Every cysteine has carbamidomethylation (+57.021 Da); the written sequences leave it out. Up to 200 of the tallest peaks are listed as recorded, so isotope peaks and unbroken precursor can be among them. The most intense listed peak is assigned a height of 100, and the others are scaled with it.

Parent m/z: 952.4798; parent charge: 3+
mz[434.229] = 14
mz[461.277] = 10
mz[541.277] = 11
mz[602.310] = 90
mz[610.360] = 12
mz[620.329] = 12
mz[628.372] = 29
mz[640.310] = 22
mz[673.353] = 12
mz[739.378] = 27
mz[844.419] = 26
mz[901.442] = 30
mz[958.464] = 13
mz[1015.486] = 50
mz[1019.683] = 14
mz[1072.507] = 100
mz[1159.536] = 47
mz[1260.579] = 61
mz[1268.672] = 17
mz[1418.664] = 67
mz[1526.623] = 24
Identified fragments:
434.229	y4
602.310	y6 +PA
673.353	y7 +A
844.419	y10 +GGG
901.442	y11 +G
958.464	y12 +G
1015.486	y13 +G
1072.507	y14 +G
1159.536	y15 +S
1260.579	y16 +T
1418.664	y18 +SA
628.372	b6
610.360	b6-H2O
Call: EKLASVPSGGGGGVAVASATSGGGGGGGAPAAESK, probability 0.90
Modified residues: none; Chemical formula: C117H195N37O46; Mass error: +4.2 ppm; Cleavages seen: 12 of 34

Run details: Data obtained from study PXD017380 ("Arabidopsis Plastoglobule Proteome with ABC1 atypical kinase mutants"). The sample is from Arabidopsis thaliana. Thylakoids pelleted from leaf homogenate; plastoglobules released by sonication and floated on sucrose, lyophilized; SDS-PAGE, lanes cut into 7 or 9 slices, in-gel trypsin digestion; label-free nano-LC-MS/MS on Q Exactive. Enzyme: trypsin. Measurements were performed with Q Exactive as the instrument.